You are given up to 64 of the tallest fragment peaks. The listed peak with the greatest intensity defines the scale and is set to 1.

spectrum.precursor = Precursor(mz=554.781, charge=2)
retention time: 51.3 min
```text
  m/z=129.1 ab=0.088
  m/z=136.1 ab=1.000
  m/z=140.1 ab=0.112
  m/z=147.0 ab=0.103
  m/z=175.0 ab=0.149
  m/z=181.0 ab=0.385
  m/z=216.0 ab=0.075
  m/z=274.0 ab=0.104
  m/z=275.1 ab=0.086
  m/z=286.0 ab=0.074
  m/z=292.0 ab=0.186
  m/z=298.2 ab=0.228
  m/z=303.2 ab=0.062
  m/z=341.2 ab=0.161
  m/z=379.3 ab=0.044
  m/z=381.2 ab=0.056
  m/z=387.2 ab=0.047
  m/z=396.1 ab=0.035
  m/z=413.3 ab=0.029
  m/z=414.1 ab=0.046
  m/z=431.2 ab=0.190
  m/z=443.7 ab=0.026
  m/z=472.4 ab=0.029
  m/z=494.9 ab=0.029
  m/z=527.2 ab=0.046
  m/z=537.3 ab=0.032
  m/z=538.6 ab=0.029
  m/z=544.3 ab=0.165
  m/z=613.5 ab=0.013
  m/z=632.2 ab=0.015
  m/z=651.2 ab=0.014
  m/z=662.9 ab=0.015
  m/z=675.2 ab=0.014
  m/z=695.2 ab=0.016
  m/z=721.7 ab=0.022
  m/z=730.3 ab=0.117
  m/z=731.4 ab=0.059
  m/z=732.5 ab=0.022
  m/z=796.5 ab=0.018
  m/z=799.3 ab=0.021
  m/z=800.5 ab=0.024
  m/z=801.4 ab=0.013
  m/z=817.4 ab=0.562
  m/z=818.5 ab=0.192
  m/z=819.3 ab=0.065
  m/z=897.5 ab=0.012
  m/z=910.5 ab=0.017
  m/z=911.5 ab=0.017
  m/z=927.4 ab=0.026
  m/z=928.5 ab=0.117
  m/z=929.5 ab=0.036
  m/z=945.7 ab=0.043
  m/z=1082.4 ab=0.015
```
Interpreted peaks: 175.0 -> y1, 303.2 -> y2, 431.2 -> y3, 544.3 -> y4, 730.3 -> y5, 817.4 -> y6, 292.0 -> b2, 413.3 -> y3-H2O, 414.1 -> y3-NH3, 527.2 -> y4-NH3, 799.3 -> y6-H2O, 800.5 -> y6-NH3, 927.4 -> y7-H2O, 928.5 -> y7-NH3, 274.0 -> b2-H2O, 537.3 -> a4, 731.4 -> y5 M+1, 801.4 -> y6-NH3 M+1, 818.5 -> y6 M+1, 929.5 -> y7-NH3 M+1
Rank 1: YQSWIQQR (very high, 99%)
PTMs: none
Share of listed intensity explained: 43%
Bond coverage: 6 of 7
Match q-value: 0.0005
Order not fixed by the main ion series: Y1-Q2

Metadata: Sample from Danio rerio. Digest: trypsin. Instrument used: LTQ Orbitrap. Fragmentation used: HCD. Fragments were measured at unit resolution, so match them within 0.5 m/z.